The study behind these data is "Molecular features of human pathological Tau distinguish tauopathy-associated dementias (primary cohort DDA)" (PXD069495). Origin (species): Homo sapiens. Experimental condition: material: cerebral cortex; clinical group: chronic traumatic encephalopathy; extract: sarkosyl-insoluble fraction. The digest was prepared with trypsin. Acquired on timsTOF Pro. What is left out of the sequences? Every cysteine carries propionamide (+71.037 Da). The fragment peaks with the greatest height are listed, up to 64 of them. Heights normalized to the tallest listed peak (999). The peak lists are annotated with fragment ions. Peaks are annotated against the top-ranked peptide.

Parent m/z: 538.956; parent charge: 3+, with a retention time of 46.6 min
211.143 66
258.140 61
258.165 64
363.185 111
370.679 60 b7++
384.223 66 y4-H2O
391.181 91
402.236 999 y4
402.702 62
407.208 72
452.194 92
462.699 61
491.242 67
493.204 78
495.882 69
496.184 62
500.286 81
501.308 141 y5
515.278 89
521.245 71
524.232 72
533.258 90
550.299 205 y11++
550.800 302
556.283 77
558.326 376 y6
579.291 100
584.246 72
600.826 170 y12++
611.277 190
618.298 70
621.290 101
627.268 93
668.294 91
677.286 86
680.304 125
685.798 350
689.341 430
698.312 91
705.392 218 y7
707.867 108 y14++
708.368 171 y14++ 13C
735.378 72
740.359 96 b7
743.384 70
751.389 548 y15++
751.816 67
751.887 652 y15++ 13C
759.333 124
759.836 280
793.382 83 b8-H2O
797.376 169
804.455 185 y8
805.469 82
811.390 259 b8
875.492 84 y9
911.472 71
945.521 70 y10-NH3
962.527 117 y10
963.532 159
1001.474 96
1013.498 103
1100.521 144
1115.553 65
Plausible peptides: {"LSDVTHSAVFGVPASK": 0.99}
Modified residues: none
Molecular formula: C72H115N19O23
Calculated mass: 1613.8413 Da
Matched intensity: 48%
Bond coverage: 11 of 15
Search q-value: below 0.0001
Species: Homo sapiens
Neutral mass: 1613.846 Da
Cleavage: one end was not made by the enzyme
Stretches of unproven order: D3-V4, P13-K16